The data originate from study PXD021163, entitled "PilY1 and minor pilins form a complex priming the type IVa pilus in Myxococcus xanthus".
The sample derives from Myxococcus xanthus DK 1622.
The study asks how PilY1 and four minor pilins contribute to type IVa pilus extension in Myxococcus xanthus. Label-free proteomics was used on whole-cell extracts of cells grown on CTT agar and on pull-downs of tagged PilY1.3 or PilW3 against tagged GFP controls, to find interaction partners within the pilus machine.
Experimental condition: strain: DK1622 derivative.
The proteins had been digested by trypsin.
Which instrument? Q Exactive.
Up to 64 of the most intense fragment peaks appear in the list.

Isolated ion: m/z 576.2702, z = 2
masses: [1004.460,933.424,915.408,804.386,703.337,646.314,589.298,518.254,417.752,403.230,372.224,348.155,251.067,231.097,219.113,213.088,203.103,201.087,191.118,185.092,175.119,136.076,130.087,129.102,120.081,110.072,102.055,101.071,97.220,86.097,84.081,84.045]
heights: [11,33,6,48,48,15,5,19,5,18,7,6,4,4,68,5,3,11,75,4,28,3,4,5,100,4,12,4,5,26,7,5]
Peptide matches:
* FAETGGADVER (confidence 99%)
Modifications: none
Error: +0.3 ppm
Protein's organism: Myxococcus xanthus
Ion assignments:
- immonium E-18, 84.045
- immonium E, 102.055
- immonium F, 120.081
- y1, 175.119
- a2, 191.118
- int(AE), 201.087
- int(ET-28), 203.103
- int(ET-18), 213.088
- b2, 219.113
- int(ET), 231.097
- b3, 348.155
- y3, 403.230
- y4, 518.254
- y5, 589.298
- y6, 646.314
- y7, 703.337
- y8, 804.386
- y9-18, 915.408
- y9, 933.424
- y10, 1004.460